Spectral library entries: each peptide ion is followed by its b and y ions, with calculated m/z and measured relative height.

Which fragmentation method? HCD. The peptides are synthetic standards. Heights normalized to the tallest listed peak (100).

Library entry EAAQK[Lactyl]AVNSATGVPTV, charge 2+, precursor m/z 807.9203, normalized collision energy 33
118.086(0.5) [y1]
201.087(1.9) [b2]
219.134(24.8) [y2]
272.124(9.8) [b3]
316.187(100.0) [y3]
400.183(2.8) [b4]
415.255(1.0) [y4]
442.727(0.7) [b8++]
486.243(3.6) [b9++]
600.299(7.3) [b5]
671.336(9.2) [b6]
770.404(9.7) [b7]
884.447(3.2) [b8]
971.479(3.5) [b9]
1042.516(1.8) [b10]
1143.564(0.6) [b11]
1200.585(2.2) [b12]
1299.654(1.1) [b13]

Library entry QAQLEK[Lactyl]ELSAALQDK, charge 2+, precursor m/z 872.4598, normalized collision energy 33
147.113(81.3) [y1]
200.103(17.7) [b2]
262.140(17.8) [y2]
390.198(18.5) [y3]
503.282(26.8) [y4]
574.320(31.6) [y5]
645.357(23.9) [y6]
732.389(44.5) [y7]
845.473(47.7) [y8]
974.515(51.2) [y9]
1099.563(100.0) [b9]
1174.631(49.7) [y10]
1303.674(23.7) [y11]

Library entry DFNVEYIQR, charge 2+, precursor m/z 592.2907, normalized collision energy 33
175.119(30.2) [y1]
263.103(34.1) [b2]
303.178(13.3) [y2]
377.146(28.7) [b3]
416.262(15.9) [y3]
476.214(4.4) [b4]
579.325(54.8) [y4]
708.367(100.0) [y5]
807.436(44.3) [y6]
921.479(53.7) [y7]